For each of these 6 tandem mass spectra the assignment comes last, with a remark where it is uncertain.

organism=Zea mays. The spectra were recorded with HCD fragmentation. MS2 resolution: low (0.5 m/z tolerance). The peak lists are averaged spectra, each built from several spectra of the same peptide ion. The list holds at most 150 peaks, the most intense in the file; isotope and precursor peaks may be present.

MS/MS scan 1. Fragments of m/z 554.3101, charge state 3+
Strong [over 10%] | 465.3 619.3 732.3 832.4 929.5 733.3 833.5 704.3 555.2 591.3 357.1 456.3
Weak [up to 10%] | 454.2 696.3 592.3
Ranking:
#1 KDDFLLPGVTEVTVK [60%]
Annotation: 832.4 [y8], 929.5 [y9], 465.3 [y9^2], 619.3 [b5], 732.3 [b6], 456.3 [y9-H2O^2], 591.3 [a5], 704.3 [a6], 733.3 [b6 M+1], 833.5 [y8 M+1]

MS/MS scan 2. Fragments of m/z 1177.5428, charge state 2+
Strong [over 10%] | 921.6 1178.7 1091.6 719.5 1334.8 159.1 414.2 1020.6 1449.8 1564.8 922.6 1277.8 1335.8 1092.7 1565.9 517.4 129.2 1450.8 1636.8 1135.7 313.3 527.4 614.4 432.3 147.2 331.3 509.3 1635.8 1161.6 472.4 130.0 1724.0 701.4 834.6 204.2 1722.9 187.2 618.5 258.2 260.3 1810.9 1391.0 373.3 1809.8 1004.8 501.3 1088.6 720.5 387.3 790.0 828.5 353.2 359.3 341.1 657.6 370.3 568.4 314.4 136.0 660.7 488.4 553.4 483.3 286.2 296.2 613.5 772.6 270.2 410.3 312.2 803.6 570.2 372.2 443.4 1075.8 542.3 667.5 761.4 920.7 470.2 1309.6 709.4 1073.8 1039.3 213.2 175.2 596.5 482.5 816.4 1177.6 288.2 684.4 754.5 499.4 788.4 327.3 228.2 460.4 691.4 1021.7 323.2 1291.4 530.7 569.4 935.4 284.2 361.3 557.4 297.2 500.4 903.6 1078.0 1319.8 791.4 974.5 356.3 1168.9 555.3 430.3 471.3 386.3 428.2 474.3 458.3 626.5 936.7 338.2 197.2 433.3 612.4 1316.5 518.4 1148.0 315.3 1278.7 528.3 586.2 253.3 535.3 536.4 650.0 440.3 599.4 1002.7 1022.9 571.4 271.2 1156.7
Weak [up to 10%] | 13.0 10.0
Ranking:
#1 GSWTLSSADN[Deamidated]GWAVSDTTGEALK [99%]
Annotation: 147.2 [y1], 260.3 [y2], 460.4 [y4], 517.4 [y5], 618.5 [y6], 834.6 [y8], 921.6 [y9], 1091.6 [y11], 1277.8 [y12], 1334.8 [y13], 1449.8 [y14], 1564.8 [y15], 1722.9 [y17], 1809.8 [y18], 432.3 [b4], 129.2 [y1-H2O], 443.4 [y4-NH3], 499.4 [y5-H2O], 903.6 [y9-H2O], 313.3 [b3-H2O], 414.2 [b4-H2O], 527.4 [b5-H2O], 614.4 [b6-H2O], 701.4 [b7-H2O], 772.6 [b8-H2O], 691.4 [a7], 331.3 [b3 or y3], 719.5 [y7 or b7], 1002.7 [y10-H2O or b10-H2O], 1020.6 [b10 or y10], 1635.8 [y16 or b16], 1168.9 [parent-H2O^2], 159.1 [imm W], 518.4 [y5 M+1], 528.3 [b5-H2O M+1], 922.6 [y9 M+1], 1092.7 [y11 M+1], 1278.7 [y12 M+1], 1335.8 [y13 M+1], 1450.8 [y14 M+1], 1565.9 [y15 M+1], 1724.0 [y17 M+1], 1810.9 [y18 M+1]

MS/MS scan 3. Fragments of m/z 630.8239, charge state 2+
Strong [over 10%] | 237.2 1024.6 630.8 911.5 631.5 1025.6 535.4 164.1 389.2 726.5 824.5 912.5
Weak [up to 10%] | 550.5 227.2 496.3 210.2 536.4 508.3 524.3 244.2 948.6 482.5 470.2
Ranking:
#1 HVISASMFPSGK [90%]
Annotation: 535.4 [y5], 824.5 [y8], 911.5 [y9], 1024.6 [y10], 237.2 [b2], 508.3 [b5], 726.5 [b7], 536.4 [y5 M+1], 912.5 [y9 M+1], 1025.6 [y10 M+1]

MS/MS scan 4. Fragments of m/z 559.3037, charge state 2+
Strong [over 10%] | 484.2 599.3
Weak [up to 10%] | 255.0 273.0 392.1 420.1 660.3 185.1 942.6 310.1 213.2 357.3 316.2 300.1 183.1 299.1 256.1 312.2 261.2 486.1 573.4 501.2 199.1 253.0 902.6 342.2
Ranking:
#1 GTNFVDPLVR [90%]
Annotation: 484.2 [y4], 599.3 [y5], 273.0 [b3], 420.1 [b4], 942.6 [y8-NH3], 255.0 [b3-H2O], 392.1 [a4]

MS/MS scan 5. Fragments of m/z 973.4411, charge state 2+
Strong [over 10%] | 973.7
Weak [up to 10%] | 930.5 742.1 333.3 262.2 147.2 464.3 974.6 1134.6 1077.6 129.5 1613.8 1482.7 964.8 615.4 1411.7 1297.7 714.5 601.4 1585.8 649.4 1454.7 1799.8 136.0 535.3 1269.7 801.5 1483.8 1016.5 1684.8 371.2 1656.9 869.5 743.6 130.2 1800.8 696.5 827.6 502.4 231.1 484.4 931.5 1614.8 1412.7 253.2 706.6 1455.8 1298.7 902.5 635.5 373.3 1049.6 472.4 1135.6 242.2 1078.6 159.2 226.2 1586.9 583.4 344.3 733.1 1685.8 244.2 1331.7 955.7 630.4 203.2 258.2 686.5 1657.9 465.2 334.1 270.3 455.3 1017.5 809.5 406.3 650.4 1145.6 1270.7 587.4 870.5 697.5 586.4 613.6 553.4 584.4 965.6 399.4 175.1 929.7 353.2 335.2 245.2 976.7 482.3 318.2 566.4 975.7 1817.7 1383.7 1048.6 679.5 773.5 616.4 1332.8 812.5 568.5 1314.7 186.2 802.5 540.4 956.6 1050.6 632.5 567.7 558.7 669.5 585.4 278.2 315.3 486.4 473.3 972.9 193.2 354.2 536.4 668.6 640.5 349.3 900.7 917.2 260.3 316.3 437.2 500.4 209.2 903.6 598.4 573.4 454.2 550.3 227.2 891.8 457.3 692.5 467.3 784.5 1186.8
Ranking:
#1 IRESEWEFGYNAMADK [99%]
Annotation: 147.2 [y1], 262.2 [y2], 333.3 [y3], 464.3 [y4], 535.3 [y5], 649.4 [y6], 812.5 [y7], 869.5 [y8], 1016.5 [y9], 1145.6 [y10], 573.4 [y10^2], 1331.7 [y11], 917.2 [y15^2], 270.3 [b2], 399.4 [b3], 486.4 [b4], 615.4 [b5], 801.5 [b6], 930.5 [b7], 1077.6 [b8], 1134.6 [b9], 1297.7 [b10], 1411.7 [b11], 1482.7 [b12], 742.1 [b12^2], 1613.8 [b13], 1684.8 [b14], 1799.8 [b15], 900.7 [b15^2], 130.2 [y1-NH3], 244.2 [y2-H2O], 253.2 [b2-NH3], 598.4 [b5-NH3], 784.5 [b6-NH3], 242.2 [a2], 371.2 [a3], 587.4 [a5], 773.5 [a6], 902.5 [a7], 1049.6 [a8], 1383.7 [a11], 1656.9 [a14], 964.8 [parent-H2O^2], 136.0 [imm Y], 159.2 [imm W], 465.2 [y4 M+1], 536.4 [y5 M+1], 616.4 [b5 M+1], 650.4 [y6 M+1], 802.5 [b6 M+1], 870.5 [y8 M+1], 931.5 [b7 M+1], 1017.5 [y9 M+1], 1078.6 [b8 M+1], 1135.6 [b9 M+1], 1298.7 [b10 M+1], 1332.8 [y11 M+1], 1412.7 [b11 M+1], 1483.8 [b12 M+1], 1614.8 [b13 M+1], 1685.8 [b14 M+1], 1800.8 [b15 M+1]

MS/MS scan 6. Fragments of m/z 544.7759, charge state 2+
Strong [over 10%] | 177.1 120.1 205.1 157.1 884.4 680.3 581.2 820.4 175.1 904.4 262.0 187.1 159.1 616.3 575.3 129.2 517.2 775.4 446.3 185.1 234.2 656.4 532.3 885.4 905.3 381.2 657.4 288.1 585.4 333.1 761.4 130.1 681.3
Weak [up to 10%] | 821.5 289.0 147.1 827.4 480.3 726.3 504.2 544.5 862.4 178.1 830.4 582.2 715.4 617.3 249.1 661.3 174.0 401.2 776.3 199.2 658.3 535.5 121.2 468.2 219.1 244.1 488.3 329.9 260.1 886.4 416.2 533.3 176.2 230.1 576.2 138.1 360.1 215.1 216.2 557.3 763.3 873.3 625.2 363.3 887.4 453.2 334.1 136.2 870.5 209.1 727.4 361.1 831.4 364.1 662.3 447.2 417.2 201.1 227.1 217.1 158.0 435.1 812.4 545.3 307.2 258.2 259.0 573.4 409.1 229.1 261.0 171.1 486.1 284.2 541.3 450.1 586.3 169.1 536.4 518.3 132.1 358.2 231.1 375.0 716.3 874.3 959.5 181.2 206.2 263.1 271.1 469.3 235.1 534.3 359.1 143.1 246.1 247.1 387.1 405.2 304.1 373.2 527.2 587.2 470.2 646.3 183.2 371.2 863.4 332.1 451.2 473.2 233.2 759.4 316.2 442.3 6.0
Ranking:
#1 GFGFVTM[Oxidation]VSK [99%]
Annotation: 147.1 [y1], 234.2 [y2], 333.1 [y3], 480.3 [y4], 581.2 [y5], 680.3 [y6], 827.4 [y7], 884.4 [y8], 205.1 [b2], 262.0 [b3], 409.1 [b4], 187.1 [b2-H2O], 244.1 [b3-H2O], 177.1 [a2], 381.2 [a4], 120.1 [imm F], 582.2 [y5 M+1], 681.3 [y6 M+1], 885.4 [y8 M+1]